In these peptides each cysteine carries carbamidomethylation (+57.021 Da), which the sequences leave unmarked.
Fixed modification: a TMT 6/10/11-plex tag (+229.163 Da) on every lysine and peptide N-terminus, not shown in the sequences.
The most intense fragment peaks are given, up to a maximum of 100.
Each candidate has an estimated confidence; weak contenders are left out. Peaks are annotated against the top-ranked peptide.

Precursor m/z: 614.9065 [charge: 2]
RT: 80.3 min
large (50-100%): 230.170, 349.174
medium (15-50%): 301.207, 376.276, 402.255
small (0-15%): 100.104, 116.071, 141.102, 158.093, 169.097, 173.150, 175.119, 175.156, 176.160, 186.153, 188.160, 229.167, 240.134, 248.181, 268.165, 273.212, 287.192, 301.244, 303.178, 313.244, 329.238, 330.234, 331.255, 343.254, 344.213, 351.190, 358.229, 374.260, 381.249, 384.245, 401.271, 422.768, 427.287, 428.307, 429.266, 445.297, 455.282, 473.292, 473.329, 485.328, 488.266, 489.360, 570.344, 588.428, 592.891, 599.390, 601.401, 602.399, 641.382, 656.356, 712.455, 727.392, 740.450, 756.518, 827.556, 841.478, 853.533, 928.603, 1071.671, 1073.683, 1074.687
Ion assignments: 230.170 tag ion | 240.134 int APA | 268.165 int PAV | 273.212 a1 | 301.207 b1 | 330.234 y4(2+) | 374.260 a2 | 376.276 y1 | 381.249 int PAVL | 384.245 b2-18 | 402.255 b2 | 445.297 a3 | 455.282 b3-18 | 473.292 b3 | 489.360 y2 | 570.344 b4 | 588.428 y3 | 641.382 b5 | 712.455 a6 | 740.450 b6 | 756.518 y5 | 827.556 y6 | 853.533 b7 | 928.603 y7
Sequence: ATAPAVLK
Assignment confidence: secure
Alternative assignments: none
Error: +2.3 ppm; Explained intensity: 52%; Stretches of unproven order: none

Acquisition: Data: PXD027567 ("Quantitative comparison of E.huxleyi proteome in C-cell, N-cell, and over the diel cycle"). The specimen is from Emiliania huxleyi. The digesting enzyme was trypsin. These are HCD spectra acquired on Q Exactive HF.